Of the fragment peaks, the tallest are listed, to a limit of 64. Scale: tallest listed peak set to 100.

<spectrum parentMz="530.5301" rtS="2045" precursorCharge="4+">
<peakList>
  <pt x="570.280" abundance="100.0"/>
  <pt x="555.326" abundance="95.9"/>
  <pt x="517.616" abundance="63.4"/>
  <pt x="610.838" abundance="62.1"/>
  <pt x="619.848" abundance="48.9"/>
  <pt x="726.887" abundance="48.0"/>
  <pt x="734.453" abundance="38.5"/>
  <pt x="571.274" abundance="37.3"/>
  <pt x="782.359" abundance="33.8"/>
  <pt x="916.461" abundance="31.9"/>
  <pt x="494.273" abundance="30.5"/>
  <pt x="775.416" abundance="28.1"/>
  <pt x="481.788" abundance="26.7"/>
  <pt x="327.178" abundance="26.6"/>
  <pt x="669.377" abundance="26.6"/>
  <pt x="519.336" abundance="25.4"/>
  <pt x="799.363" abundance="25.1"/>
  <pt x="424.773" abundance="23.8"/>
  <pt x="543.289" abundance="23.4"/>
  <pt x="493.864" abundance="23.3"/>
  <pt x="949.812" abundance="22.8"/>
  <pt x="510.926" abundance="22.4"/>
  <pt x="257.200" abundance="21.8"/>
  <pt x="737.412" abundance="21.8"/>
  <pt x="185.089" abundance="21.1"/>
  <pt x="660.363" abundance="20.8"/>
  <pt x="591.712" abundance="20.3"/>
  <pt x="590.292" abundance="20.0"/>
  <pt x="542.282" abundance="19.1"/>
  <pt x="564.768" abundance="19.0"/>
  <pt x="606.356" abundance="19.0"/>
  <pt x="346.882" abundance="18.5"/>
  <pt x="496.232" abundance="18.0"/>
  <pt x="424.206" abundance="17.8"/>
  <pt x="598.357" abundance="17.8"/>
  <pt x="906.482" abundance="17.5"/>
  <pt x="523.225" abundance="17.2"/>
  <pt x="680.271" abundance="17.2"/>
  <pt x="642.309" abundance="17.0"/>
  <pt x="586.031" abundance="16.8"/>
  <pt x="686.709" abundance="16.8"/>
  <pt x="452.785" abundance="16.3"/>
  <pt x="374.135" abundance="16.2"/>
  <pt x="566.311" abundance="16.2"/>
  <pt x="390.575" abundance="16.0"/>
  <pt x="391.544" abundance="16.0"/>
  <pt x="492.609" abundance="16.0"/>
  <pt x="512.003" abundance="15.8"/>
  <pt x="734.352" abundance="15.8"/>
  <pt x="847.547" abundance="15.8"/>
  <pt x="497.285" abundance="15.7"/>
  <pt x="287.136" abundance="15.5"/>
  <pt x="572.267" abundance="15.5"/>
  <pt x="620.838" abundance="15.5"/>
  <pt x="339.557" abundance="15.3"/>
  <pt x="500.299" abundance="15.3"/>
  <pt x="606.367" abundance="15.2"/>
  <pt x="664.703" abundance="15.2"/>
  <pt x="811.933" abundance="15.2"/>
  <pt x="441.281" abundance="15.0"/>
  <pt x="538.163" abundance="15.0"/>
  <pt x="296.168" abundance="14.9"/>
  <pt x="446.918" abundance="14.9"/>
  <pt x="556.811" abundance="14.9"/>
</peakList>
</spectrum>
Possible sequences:
* KMYFPDVEFDIKSPKFK: 99%
Modified residues: none
Elemental formula: C102H151N21O26S
Explained intensity: 41%
Bonds covered: 11 of 16
Organism: Mus musculus
Neutral mass: 2118.091 Da
Identified fragments:
- 481.788: y8²⁺
- 519.336: y4
- 523.225: internal YFPD
- 542.282: a4
- 555.326: y9²⁺
- 566.311: y14³⁺
- 570.280: b4
- 606.356: y5
- 610.838: y10-H2O²⁺
- 619.848: y10²⁺
- 660.363: y11-H2O²⁺
- 669.377: y11²⁺
- 726.887: y12²⁺
- 734.453: y6
- 775.416: y13²⁺
- 782.359: b6
- 847.547: y7

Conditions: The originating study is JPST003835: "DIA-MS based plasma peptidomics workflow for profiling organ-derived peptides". The sample is from Mus musculus. Experimental condition: material: pancreas; extract: endogenous peptide extract. A protease was not used on the sample before the peptides were measured. MS instrument: timsTOF HT.